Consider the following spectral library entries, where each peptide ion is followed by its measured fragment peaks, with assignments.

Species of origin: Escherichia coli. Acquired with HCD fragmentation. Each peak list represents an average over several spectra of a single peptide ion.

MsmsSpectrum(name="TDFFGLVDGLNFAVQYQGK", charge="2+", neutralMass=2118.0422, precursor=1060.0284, MZ=[147.113, 157.134, 173.128, 175.119, 185.128, 186.124, 189.087, 201.124, 204.135, 205.097, 217.082, 226.119, 244.130, 263.103, 267.149, 274.122, 285.146, 295.144, 299.171, 314.182, 315.166, 332.193, 333.156, 346.140, 352.164, 358.213, 364.150, 387.190, 403.160, 421.172, 433.213, 437.256, 467.193, 483.222, 495.257, 516.246, 522.235, 534.258, 540.245, 547.252, 550.230, 568.240, 579.282, 580.280, 605.305, 606.289, 618.287, 623.315, 636.304, 653.331, 663.314, 681.326, 700.331, 722.384, 793.420, 940.489, 1054.533, 1219.632, 1220.637, 1224.639, 1333.718, 1339.669, 1690.932, 1691.932], y=[138, 125, 188, 122, 129, 83, 108, 102, 495, 107, 625, 215, 298, 107, 288, 95, 111, 196, 96, 194, 273, 396, 120, 107, 298, 129, 750, 110, 124, 143, 92, 170, 156, 121, 747, 131, 89, 158, 155, 102, 227, 277, 109, 160, 205, 437, 128, 828, 145, 259, 270, 465, 114, 511, 433, 314, 500, 236, 437, 532, 199, 1000, 283, 537], annotation=["y1", "", "", "", "", "y2-H2O", "a2", "", "y2", "int(FG)", "b2", "", "", "int(DF)", "int(FF-CO)", "", "", "int(FF)", "int(AVQ)", "y3-H2O", "y3-NH3", "y3", "int(NFA)", "b3-H2O", "int(FFG)", "", "b3", "", "", "", "", "", "int(DFFG)", "", "y4", "", "", "", "a5", "", "b5-H2O", "b5", "", "", "", "y5-NH3", "", "y5", "", "a6", "b6-H2O", "b6", "", "y6", "y7", "y8", "y9", "", "", "y11", "", "y12", "", ""])
Confidence: high, 98%